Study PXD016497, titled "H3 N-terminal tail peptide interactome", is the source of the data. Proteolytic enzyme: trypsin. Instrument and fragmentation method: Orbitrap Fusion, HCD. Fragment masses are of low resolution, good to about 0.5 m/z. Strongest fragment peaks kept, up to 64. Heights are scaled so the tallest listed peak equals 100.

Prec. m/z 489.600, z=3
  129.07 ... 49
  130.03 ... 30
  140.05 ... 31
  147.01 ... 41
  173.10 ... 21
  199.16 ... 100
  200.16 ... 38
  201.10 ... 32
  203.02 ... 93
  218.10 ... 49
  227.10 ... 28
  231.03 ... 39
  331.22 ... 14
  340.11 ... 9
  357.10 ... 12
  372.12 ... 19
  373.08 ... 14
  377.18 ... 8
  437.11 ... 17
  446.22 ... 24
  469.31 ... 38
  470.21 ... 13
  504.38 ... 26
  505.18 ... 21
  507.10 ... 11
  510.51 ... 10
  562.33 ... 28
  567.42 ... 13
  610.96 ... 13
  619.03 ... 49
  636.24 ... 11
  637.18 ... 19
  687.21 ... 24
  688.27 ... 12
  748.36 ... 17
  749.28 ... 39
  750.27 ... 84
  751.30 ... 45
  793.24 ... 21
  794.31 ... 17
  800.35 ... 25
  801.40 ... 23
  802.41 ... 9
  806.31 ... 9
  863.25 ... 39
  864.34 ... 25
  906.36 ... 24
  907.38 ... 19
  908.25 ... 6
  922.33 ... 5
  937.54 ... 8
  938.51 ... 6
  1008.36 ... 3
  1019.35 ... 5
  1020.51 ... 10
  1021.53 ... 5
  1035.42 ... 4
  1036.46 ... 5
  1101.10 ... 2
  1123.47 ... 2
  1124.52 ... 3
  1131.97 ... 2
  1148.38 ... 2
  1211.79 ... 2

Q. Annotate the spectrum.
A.
* 147.01 = y1 +K
* 218.10 = y2 +A
* 331.22 = y3 +L
* 687.21 = y6 +ENL
* 800.35 = y7 +L
* 937.54 = y8 +H
* 469.31 = y8^2
* 1008.36 = y9 +A
* 1123.47 = y10 +D
* 562.33 = y10^2
* 619.03 = y11^2 +L
* 231.03 = b2 +TE
* 129.07 = y1-H2O
* 446.22 = b8-H2O^2
* 203.02 = a2
* 688.27 = y6 iso1
* 938.51 = y8 iso1

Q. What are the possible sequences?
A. TELDAHLENLLAK, probability 0.99

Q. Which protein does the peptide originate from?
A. Endophilin-B1 (sh3glb1.L, A0A8J1MYD3), residues 33 to 45; it is shared, with other genes numbering 1.